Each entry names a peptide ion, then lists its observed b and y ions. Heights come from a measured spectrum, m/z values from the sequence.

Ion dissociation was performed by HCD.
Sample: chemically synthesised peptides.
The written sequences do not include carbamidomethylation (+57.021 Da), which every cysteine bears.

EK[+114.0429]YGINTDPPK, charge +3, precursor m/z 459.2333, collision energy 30
147.113, int 9 y1
171.113, int 3 y3++
244.166, int 19 y2
341.218, int 100 y3
372.188, int 5 b2
456.245, int 4 y4
535.251, int 3 b3
557.293, int 8 y5
592.273, int 4 b4
671.336, int 15 y6
705.357, int 5 b5
819.400, int 2 b6

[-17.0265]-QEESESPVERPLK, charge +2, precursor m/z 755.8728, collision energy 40
147.113, int 15 y1
241.082, int 92 b2
260.197, int 6 y2
357.250, int 25 y3
370.124, int 32 b3
371.235, int 1 y6++
419.761, int 28 y7++
457.157, int 21 b4
463.277, int 8 y8++
513.351, int 25 y4
571.314, int 1 y10++
586.199, int 1 b5
642.393, int 27 y5
673.231, int 3 b6
741.462, int 22 y6
838.515, int 100 y7
925.547, int 51 y8
1054.589, int 11 y9
1141.621, int 8 y10
1154.496, int 2 b10

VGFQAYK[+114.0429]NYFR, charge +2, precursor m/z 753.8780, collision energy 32
157.097, int 4 b2
175.119, int 12 y1
304.166, int 8 b3
322.187, int 13 y2
421.219, int 2 y5++
432.224, int 6 b4
485.251, int 12 y3
502.751, int 4 y6++
503.261, int 6 b5
538.270, int 2 y7++
593.288, int 19 b9++
599.294, int 32 y4
602.299, int 3 y8++
675.833, int 4 y9++
704.344, int 3 y10++
841.432, int 40 y5
908.462, int 1 b7
1004.495, int 69 y6
1075.532, int 100 y7
1185.569, int 2 b9
1203.591, int 26 y8
1350.659, int 4 y9
1407.680, int 5 y10